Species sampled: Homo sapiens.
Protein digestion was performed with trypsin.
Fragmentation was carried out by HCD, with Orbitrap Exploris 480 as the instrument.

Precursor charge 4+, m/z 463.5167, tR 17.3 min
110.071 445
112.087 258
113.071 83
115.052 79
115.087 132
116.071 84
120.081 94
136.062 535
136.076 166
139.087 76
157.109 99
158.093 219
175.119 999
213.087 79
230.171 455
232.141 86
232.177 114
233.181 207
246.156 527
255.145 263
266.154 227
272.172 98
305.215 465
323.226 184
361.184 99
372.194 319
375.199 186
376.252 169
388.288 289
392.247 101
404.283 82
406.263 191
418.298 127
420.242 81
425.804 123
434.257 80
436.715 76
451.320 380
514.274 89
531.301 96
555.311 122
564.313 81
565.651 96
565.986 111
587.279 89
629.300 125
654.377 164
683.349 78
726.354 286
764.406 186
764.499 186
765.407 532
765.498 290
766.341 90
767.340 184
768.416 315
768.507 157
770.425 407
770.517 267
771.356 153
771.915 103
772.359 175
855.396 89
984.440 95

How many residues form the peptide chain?
Residue count: 10.

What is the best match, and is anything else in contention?
(+304.21)-LK(+304.21)EEPDREAR (prob. 99%)

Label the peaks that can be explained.
175.119 [y1 +R]; 246.156 [y2 +A]; 375.199 [y3 +E]; 531.301 [y4 +R]; 266.154 [y4^2+]; 372.194 [y6^2+ +PD]; 436.715 [y7^2+ +E]; 418.298 [b1 +(+304.21)-L]; 425.804 [b2^2+ +K(+304.21)]; 157.109 [y1-18]; 158.093 [y1-17]; 514.274 [y4-17]; 629.300 [y5-17]; 726.354 [y6-17]; 855.396 [y7-17]; 984.440 [y8-17]; 112.087 [imm. R-17]; 305.215 [whole tag]

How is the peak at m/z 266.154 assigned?
The ion y4^2+ accounts for m/z 266.154: the last 4 residues (REAR), charge 2+.

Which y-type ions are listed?
y1, y2, y3, y4, y6 and y7.